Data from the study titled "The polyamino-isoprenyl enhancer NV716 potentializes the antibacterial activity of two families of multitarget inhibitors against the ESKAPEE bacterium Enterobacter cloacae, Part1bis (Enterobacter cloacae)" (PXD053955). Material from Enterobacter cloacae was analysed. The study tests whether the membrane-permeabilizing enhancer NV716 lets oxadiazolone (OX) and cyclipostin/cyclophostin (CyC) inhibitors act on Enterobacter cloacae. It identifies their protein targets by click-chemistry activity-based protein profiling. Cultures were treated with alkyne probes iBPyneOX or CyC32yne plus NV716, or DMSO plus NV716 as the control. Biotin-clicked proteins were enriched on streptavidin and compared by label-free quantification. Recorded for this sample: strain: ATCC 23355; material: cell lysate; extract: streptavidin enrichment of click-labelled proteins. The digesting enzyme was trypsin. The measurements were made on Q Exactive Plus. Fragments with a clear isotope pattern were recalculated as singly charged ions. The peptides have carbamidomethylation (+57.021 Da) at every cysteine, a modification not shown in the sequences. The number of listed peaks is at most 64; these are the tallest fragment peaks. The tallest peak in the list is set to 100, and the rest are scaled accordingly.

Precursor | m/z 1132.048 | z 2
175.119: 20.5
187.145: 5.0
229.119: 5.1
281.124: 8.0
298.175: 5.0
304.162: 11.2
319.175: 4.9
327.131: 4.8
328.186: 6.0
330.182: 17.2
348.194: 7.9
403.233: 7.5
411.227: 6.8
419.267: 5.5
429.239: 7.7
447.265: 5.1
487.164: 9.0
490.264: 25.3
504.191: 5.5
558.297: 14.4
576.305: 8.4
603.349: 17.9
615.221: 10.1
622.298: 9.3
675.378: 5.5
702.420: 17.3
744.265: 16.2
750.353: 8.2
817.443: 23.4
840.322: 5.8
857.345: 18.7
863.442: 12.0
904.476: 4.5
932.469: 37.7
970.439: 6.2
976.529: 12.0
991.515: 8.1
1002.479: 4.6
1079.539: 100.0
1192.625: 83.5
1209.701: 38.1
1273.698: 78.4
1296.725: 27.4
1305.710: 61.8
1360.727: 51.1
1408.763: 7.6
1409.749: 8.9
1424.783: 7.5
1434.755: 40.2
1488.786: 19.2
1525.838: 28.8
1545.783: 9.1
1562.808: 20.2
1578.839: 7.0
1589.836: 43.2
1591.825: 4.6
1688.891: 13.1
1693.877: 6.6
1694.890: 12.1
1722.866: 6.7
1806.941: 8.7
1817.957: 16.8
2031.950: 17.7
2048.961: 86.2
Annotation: 1079.539 = y9, 2048.961 = y17, 1192.625 = y10, 1305.710 = y11, 1434.755 = y12, 932.469 = y8, 490.264 = y4, 817.443 = y7, 175.119 = y1, 1562.808 = y13, 603.349 = y5, 2031.950 = y17-NH3, 702.420 = y6, 744.265 = internal PS(fo)NCQE, 304.162 = y2, 615.221 = internal PS(fo)NCQ, 1545.783 = y13-NH3, 487.164 = internal PS(fo)NC, 429.239 = internal LSVE, 403.233 = y3, 328.186 = internal DVL, 229.119 = internal VE, 187.145 = a2, 327.131 = internal PS(fo)N
Peptide call: LTPS(fo)NCQELLFDDVLSVER
Chance of being right: 60%
Not ruled out: (fo)-LTPSNCQELLFDDVLSVER, 15%; LT(fo)PSNCQELLFDDVLSVER, 10%